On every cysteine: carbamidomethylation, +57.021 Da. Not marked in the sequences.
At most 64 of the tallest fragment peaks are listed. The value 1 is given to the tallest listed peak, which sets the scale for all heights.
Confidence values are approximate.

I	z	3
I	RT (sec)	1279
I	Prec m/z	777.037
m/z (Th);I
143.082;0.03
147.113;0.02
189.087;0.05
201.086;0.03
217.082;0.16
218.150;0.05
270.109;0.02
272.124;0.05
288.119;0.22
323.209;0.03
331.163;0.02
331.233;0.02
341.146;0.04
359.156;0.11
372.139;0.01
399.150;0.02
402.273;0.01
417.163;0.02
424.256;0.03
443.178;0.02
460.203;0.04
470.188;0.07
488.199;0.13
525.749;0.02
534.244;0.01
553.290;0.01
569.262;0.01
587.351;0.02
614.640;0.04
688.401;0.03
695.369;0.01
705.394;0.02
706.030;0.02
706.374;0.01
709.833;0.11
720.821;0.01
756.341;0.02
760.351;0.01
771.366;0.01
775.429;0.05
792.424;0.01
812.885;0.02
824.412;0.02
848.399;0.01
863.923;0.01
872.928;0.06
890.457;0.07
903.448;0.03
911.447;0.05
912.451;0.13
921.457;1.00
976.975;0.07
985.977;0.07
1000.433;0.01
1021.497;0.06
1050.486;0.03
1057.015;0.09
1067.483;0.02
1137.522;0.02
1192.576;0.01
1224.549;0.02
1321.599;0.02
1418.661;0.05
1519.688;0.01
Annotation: y1 +K at 147.113, y2 +A at 218.150, y3 +I at 331.233, y4 +A at 402.273, y6 +NA at 587.351, y7 +T at 688.401, y8 +S at 775.429, y9 +D at 890.457, y10 +C at 1050.486, y10++ at 525.749, y11 +S at 1137.522, y11++ at 569.262, y12 +S at 1224.549, y13 +P at 1321.599, y14 +P at 1418.661, y14++ at 709.833, y15++ +T at 760.351, y16++ +K at 824.412, y17++ +P at 872.928, y18++ +P at 921.457, y19++ +E at 985.977, y20++ +A at 1021.497, y21++ +A at 1057.015, b2 +SE at 217.082, b3 +A at 288.119, b4 +A at 359.156, b5 +E at 488.199, b9 at 911.447, b12 +PPS at 1192.576, y17-H2O++ at 863.923, y18-H2O++ at 912.451, y19-H2O++ at 976.975, b3-H2O at 270.109, b4-H2O at 341.146, b5-H2O at 470.188, a2 at 189.087, a4 at 331.163, a5 at 460.203, precursor-NH3+++ at 771.366, internal-AA at 143.082, internal-EA at 201.086, internal-EAA at 272.124, internal-PPK at 323.209, internal-PPKT at 424.256
Proposed peptides:
1) SEAAEPPKTPPSSCDSTNAAIAK (99%)
Monoisotopic mass: 2328.0904 Da; Share of listed intensity explained: 91%; Bonds covered: 20 of 22; Residues the ladder does not order: S1-E2, N18-A19

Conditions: The spectra were recorded with HCD fragmentation. Sample: chemically synthesised peptides.